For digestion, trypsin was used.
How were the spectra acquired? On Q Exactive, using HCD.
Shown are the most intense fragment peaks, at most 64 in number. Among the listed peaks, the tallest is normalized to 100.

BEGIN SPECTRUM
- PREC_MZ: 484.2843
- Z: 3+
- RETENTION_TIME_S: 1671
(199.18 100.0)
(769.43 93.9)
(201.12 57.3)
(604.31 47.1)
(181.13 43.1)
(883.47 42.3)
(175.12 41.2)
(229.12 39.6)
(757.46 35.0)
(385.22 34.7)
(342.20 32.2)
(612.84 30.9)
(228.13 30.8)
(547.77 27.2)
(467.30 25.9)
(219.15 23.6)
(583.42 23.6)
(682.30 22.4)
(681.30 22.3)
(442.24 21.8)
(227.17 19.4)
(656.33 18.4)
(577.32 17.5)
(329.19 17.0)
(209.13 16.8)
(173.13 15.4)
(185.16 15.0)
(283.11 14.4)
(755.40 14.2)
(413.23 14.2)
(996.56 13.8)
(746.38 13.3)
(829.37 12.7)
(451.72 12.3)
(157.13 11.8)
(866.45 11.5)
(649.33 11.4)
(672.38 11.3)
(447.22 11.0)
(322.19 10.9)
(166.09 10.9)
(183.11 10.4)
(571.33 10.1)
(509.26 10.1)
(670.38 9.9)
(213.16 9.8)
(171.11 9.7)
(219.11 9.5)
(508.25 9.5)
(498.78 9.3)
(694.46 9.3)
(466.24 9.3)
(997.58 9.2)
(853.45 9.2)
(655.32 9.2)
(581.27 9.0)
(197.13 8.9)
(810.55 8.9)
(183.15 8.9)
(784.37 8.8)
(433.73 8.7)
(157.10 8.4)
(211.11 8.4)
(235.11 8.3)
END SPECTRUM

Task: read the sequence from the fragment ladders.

With m/z 484.2843 and charge 3+, the precursor has a neutral mass of 1449.831 Da.

y ladder (C-terminus first), start = water + proton (19.018):
y1 175.12: +156.10 = R
y3 329.19: +154.07 = maybe G + P; order not shown
y5 571.33: +242.14 = maybe E + L/I, or K + N; order not shown
y6 672.38: +101.05 = T
y7 769.43: +97.05 = P
y8 883.47: +114.04 = N
y9 996.56: +113.09 = L/I
Subtracting the last y ion from MH+: 454.28 = a gap (residues unknown)

From the N-terminus, the b series, with one proton (1.007) as its origin:
b2 227.17: +226.16 = tentatively L/I + L/I
b3 342.20: +115.03 = D

Across the two ladders, b 342.20 to the complement of y 996.56: 113.09 = L/I

The steps fix <gap 226.16>DLLNPT<gap 242.14><gap 154.07>R, where a mass stands for residues that they leave open. Mass does not tell L from I, so L stands for either.

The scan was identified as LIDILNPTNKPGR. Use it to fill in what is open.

- LI: calculated 226.168, observed 226.16
- NK: calculated 242.138, observed 242.14
- PG: calculated 154.074, observed 154.07
The peptide's calculated mass is 1449.830 Da.

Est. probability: 99%
Peak assignments: 199.18 (a2); 769.43 (y7); 883.47 (y8); 175.12 (y1); 385.22 (y7++); 342.20 (b3); 612.84 (y11++); 442.24 (y8++); 227.17 (b2); 329.19 (y3); 996.56 (y9); 866.45 (y8-NH3); 672.38 (y6); 571.33 (y5); 498.78 (y9++); 433.73 (y8-NH3++)